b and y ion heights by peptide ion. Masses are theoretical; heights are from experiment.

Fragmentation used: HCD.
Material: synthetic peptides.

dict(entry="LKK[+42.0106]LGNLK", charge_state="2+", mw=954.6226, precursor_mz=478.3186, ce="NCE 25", moz=[147.113, 242.186, 260.197, 357.729, 412.292, 421.777, 431.261, 525.376, 544.345, 696.440, 714.451, 809.524], int=[18, 28, 2, 2, 16, 45, 14, 6, 25, 6, 100, 7], ion=["y1", "b2", "y2", "y6²⁺", "b3", "y7²⁺", "y4", "b4", "y5", "b6", "y6", "b7"])

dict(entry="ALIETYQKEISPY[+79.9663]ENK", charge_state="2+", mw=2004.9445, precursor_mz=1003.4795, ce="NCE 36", moz=[147.113, 185.128, 261.156, 298.213, 390.198, 427.255, 528.303, 633.228, 691.366, 730.281, 817.313, 930.397, 1059.439, 1076.562, 1187.534, 1189.646, 1478.656, 1579.704], int=[9, 46, 24, 16, 12, 8, 9, 11, 3, 100, 58, 17, 12, 22, 17, 10, 3, 4], ion=["y1", "b2", "y2", "b3", "y3", "b4", "b5", "y4", "b6", "y5", "y6", "y7", "y8", "b9", "y9", "b10", "y11", "y12"])

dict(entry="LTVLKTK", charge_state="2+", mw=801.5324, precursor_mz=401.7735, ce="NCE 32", moz=[147.113, 215.139, 248.160, 294.708, 314.207, 345.231, 376.255, 489.340, 588.408, 656.434, 689.456], int=[25, 43, 32, 9, 10, 11, 39, 71, 100, 2, 90], ion=["y1", "b2", "y2", "y5²⁺", "b3", "y6²⁺", "y3", "y4", "y5", "b6", "y6"])

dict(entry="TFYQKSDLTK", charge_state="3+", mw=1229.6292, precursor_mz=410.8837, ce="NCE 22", moz=[147.113, 248.160, 249.123, 361.245, 410.232, 476.271, 491.764, 563.304, 565.298, 691.398, 819.457], int=[3, 2, 11, 3, 5, 1, 100, 5, 32, 11, 2], ion=["y1", "y2", "b2", "y3", "y7²⁺", "y4", "y8²⁺", "y5", "y9²⁺", "y6", "y7"])

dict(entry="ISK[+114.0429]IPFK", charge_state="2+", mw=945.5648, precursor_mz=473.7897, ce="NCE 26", moz=[147.113, 201.123, 294.181, 391.234, 417.248, 443.261, 504.318, 556.345, 746.456, 833.488], int=[26, 32, 6, 71, 19, 16, 18, 15, 36, 100], ion=["y1", "b2", "y2", "y3", "y6²⁺", "b3", "y4", "b4", "y5", "y6"])

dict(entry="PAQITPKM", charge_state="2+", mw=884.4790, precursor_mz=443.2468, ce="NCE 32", moz=[150.058, 169.097, 278.153, 297.156, 375.206, 410.240, 476.254, 511.287, 589.338, 608.340, 717.396, 788.433], int=[30, 39, 29, 84, 100, 17, 31, 14, 7, 2, 13, 32], ion=["y1", "b2", "y2", "b3", "y3", "b4", "y4", "b5", "y5", "b6", "y6", "y7"])

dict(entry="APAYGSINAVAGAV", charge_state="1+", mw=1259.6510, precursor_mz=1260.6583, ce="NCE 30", moz=[169.097, 403.198, 460.219, 660.335, 774.378, 845.415, 944.484, 1015.521, 1143.579], int=[17, 20, 15, 48, 76, 100, 64, 22, 16], ion=["b2", "b4", "b5", "b7", "b8", "b9", "b10", "b11", "b13"])

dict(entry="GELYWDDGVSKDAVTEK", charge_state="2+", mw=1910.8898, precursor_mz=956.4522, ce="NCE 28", moz=[147.113, 187.071, 276.155, 300.155, 377.203, 463.219, 547.309, 649.298, 662.336, 725.346, 790.430, 806.878, 863.420, 877.463, 1033.552, 1148.579, 1263.606, 1365.596, 1449.686, 1535.701, 1612.749], int=[38, 25, 25, 100, 75, 25, 25, 12, 12, 75, 12, 100, 62, 50, 50, 50, 100, 25, 88, 25, 12], ion=["y1", "b2", "y2", "b3", "y3", "b4", "y5", "b5", "y6", "y13²⁺", "y7", "y14²⁺", "y15²⁺", "y8", "y10", "y11", "y12", "b12", "y13", "b14", "y14"])

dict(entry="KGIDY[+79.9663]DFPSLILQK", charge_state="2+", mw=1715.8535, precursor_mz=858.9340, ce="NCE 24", moz=[147.113, 275.171, 299.208, 388.255, 414.235, 501.340, 608.768, 614.424, 657.264, 665.310, 721.852, 766.376, 772.291, 785.881, 794.887, 798.508, 919.360, 945.577, 1060.604, 1103.444, 1216.529, 1303.633, 1329.613, 1418.660, 1442.697, 1588.766], int=[24, 55, 15, 100, 54, 35, 14, 4, 5, 55, 18, 33, 73, 12, 26, 69, 65, 67, 16, 15, 57, 39, 94, 24, 70, 20], ion=["y1", "y2", "b3", "y3", "b4", "y4", "b10²⁺", "y5", "b5", "b11²⁺", "b12²⁺", "y12²⁺", "b6", "b13²⁺", "y13²⁺", "y7", "b7", "y8", "y9", "b9", "b10", "y10", "b11", "y11", "b12", "y13"])

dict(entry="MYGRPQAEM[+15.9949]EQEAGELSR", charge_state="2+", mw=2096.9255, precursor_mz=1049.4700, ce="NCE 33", moz=[175.119, 262.151, 295.111, 352.133, 375.235, 504.278, 508.234, 561.299, 632.336, 733.345, 733.806, 761.379, 795.857, 804.382, 889.437, 902.418, 933.425, 1018.480, 1080.460, 1165.515, 1209.503, 1337.561, 1365.595, 1466.604, 1590.706, 1723.705], int=[17, 4, 4, 2, 14, 2, 26, 5, 19, 3, 2, 2, 2, 2, 9, 2, 9, 100, 1, 1, 1, 2, 2, 2, 4, 1], ion=["y1", "y2", "b2", "b3", "y3", "y4", "b4", "y5", "y6", "b6", "b12²⁺", "y7", "y14²⁺", "b7", "y8", "y16²⁺", "b8", "y9", "b9", "y10", "b10", "b11", "y12", "b12", "y14", "b15"])